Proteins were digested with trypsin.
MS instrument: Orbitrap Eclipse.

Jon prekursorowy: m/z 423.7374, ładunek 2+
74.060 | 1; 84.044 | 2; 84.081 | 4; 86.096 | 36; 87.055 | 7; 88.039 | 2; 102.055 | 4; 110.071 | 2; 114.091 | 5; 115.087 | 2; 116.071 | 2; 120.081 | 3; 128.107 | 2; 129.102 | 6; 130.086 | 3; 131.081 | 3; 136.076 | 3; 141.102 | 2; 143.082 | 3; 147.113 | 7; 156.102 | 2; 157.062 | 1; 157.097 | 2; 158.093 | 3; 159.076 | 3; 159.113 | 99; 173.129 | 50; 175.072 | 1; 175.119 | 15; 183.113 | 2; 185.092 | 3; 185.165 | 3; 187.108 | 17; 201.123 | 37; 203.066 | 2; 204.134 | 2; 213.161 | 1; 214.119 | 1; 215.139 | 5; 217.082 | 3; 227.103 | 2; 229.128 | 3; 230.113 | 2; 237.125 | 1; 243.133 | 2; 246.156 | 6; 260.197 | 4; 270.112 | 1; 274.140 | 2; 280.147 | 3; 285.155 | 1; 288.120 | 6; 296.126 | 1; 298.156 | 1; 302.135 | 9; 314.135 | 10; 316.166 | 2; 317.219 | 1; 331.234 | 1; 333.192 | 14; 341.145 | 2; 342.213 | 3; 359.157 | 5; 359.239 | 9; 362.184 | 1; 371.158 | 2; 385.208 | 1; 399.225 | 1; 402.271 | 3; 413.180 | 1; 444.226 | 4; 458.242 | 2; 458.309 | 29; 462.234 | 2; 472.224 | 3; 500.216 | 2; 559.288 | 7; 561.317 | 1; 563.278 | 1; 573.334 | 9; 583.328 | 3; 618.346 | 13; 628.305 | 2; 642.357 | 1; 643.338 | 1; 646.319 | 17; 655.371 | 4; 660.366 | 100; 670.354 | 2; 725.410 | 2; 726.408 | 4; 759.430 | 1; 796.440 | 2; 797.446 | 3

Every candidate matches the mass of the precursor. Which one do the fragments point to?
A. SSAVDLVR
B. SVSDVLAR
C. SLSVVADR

B, i.e. SVSDVLAR. How many b and y ions does each candidate match? 3 for A, 9 for B and 3 for C.

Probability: 99%
Fragment annotation:
660.366	y6
159.113	a2
86.096	L/I immonium
458.309	y4
187.108	b2
175.119	y1
359.239	y3
302.135	int VSD
573.334	y5
246.156	y2
229.128	y2-NH3
342.213	y3-NH3
185.165	int VL-CO
158.093	y1-NH3
203.066	int SD
88.039	D immonium
274.140	b3
371.158	b4-H2O
642.357	y6-H2O
643.338	y6-NH3
759.430	y7
213.161	int VL
175.072	int SD-CO
399.225	int DVLA